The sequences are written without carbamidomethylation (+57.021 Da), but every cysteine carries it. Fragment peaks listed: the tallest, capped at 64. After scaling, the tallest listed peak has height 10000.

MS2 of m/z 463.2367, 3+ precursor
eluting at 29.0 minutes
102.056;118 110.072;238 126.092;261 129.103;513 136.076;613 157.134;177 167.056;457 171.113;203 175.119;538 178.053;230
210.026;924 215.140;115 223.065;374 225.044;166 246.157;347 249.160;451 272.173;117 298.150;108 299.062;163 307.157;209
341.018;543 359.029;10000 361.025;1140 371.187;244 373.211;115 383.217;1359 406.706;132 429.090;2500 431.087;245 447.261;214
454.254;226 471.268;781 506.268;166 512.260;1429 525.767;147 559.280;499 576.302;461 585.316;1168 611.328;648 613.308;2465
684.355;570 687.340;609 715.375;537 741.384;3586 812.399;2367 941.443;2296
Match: (ac)-KYIEAGATEHAR
P(correct): 90%
Runners-up: none close
Mods: acetylation on the N-terminus
Calculated mass: 1386.6892 Da
Intensity explained: 35%
Bond coverage: 9 of 11
Peak labels:
102.056;118 [immonium E] 110.072;238 [immonium H] 126.092;261 [none] 129.103;513 [none] 136.076;613 [immonium Y] 157.134;177 [none] 167.056;457 [none] 171.113;203 [b1] 175.119;538 [y1] 178.053;230 [none]
210.026;924 [none] 215.140;115 [none] 223.065;374 [none] 225.044;166 [none] 246.157;347 [y2] 249.160;451 [none] 272.173;117 [none] 298.150;108 [y5-H2O 2+] 299.062;163 [none] 307.157;209 [y5 2+]
341.018;543 [none] 359.029;10000 [none] 361.025;1140 [none] 371.187;244 [y7 2+] 373.211;115 [none] 383.217;1359 [y3] 406.706;132 [y8 2+] 429.090;2500 [none] 431.087;245 [none] 447.261;214 [b3]
454.254;226 [none] 471.268;781 [none] 506.268;166 [none] 512.260;1429 [y4] 525.767;147 [none] 559.280;499 [b4-NH3] 576.302;461 [b4] 585.316;1168 [none] 611.328;648 [none] 613.308;2465 [y5]
684.355;570 [none] 687.340;609 [b6-NH3] 715.375;537 [none] 741.384;3586 [none] 812.399;2367 [y8] 941.443;2296 [y9]

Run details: Sample: Chlamydomonas reinhardtii. Experimental condition: material: isolated lipid droplets; treatment: nitrogen starvation; genotype: wild type. Cleavage enzyme: trypsin. Run on Q Exactive HF.